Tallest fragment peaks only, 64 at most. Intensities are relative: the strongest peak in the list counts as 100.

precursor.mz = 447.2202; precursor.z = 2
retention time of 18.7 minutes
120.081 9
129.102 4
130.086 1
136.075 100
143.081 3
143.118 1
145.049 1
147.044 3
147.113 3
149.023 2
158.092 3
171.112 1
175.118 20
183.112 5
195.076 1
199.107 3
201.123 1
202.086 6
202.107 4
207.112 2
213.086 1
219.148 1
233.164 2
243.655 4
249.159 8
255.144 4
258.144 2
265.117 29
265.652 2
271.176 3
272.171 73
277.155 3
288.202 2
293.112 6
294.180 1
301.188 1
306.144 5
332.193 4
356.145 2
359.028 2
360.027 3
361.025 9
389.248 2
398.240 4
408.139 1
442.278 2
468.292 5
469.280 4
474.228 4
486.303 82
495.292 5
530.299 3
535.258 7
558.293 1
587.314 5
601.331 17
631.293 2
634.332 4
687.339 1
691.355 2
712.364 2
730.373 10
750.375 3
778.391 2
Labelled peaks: 175.118 is y1, 288.202 is y2, 389.248 is y3, 486.303 is y4, 243.655 is y4++, 601.331 is y5, 730.373 is y6, 293.112 is b2, 408.139 is b3, 158.092 is y1-NH3, 271.176 is y2-NH3, 468.292 is y4-H2O, 469.280 is y4-NH3, 712.364 is y6-H2O, 265.117 is a2, 171.112 is int(PT-CO), 199.107 is int(PT), 213.086 is int(DP), 136.075 is Imm-Y
Ranking:
1. YEDPTLR | 99%
Mods: none
Chemical formula: C39H60N10O14
Theoretical neutral mass: 892.4290 Da
Precursor mass error: -3.6 ppm
Share of listed intensity explained: 58%
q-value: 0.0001
Source protein: BCL-6 corepressor (BCOR, Q6W2J9)
Species: Homo sapiens
Precursor neutral mass: 892.426 Da
Residues the ladder does not order: none
Probably co-isolated: AAYLSDPR (2+, m/z 446.73): 143.081 is b2, 272.171 is y2, 306.144 is b3, 474.228 is y4, 587.314 is y5, 750.375 is y6

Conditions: Organism(s): Homo sapiens. The sample: strain: Flp-In 293 T-REx; material: cells; genotype: BirA*-GR3KR SUMOylation-deficient glucocorticoid receptor (K277,293,703R), tetracycline-inducible; treatment: dexamethasone; time: 6 h; extract: Strep-Tactin biotin pull-down. Enzyme used for proteolysis: trypsin. Fragment spectra were generated by HCD and measured on LTQ Orbitrap Elite.